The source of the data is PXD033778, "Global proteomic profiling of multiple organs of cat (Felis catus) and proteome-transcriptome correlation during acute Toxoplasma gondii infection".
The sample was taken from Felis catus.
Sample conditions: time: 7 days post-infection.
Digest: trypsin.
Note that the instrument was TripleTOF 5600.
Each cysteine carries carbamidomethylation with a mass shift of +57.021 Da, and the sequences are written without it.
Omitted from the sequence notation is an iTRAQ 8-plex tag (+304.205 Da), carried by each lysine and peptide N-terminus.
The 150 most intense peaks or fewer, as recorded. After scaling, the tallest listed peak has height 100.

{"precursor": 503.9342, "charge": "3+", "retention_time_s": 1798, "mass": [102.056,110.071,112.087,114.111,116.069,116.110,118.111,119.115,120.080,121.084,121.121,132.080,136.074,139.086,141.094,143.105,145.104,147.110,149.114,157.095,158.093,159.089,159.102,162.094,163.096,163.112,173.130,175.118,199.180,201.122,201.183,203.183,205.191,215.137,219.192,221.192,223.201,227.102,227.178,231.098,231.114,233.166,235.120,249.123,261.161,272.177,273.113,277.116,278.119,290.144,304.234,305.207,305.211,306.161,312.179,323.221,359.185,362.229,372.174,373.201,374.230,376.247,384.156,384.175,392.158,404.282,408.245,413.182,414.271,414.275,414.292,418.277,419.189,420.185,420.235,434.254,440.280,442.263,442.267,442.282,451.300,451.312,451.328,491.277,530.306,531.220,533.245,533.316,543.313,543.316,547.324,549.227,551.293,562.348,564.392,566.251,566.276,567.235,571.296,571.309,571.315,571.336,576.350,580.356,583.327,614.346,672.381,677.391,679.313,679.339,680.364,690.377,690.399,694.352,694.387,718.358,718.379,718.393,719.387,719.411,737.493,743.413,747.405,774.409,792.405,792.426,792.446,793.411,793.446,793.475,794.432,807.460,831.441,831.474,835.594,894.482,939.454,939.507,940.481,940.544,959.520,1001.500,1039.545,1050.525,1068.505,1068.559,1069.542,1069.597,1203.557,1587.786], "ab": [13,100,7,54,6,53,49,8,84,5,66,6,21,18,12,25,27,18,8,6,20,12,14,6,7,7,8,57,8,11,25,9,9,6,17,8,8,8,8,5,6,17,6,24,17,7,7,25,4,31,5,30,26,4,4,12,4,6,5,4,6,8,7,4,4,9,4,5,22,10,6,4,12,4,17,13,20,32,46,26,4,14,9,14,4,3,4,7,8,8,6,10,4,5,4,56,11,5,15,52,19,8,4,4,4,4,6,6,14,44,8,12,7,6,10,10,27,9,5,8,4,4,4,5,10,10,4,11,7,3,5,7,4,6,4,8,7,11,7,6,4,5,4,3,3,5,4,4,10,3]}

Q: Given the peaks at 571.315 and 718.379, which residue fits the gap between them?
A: A gap of 147.064 fits phenylalanine (F), residue mass 147.068.

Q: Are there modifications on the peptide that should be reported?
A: No reportable modification.

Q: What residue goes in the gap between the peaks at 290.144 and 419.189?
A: It works out to 129.045, which fits glutamate (E) (residue mass 129.043).

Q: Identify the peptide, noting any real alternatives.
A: HEFLIFEDR
Est. probability: 99%

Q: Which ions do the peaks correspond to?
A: 102.056 is immonium E, 110.071 is immonium H, 112.087 is immonium R-NH3, 114.111 is reporter ion, 116.110 is reporter ion, 118.111 is reporter ion, 119.115 is reporter ion, 121.121 is reporter ion, 158.093 is y1-NH3+, 175.118 is y1+, 290.144 is y2+, 305.211 is intact tag, 414.275 is a1+, 419.189 is y3+, 442.267 is b1+, 543.316 is a2+, 549.227 is y4-NH3+, 566.251 is y4+, 571.315 is b2+, 679.339 is y5+, 690.377 is a3+, 718.379 is b3+, 719.387 is b3+ isotope, 774.409 is y6-H2O+, 792.426 is y6+, 831.474 is b4+, 939.507 is y7+, 1050.525 is y8-H2O+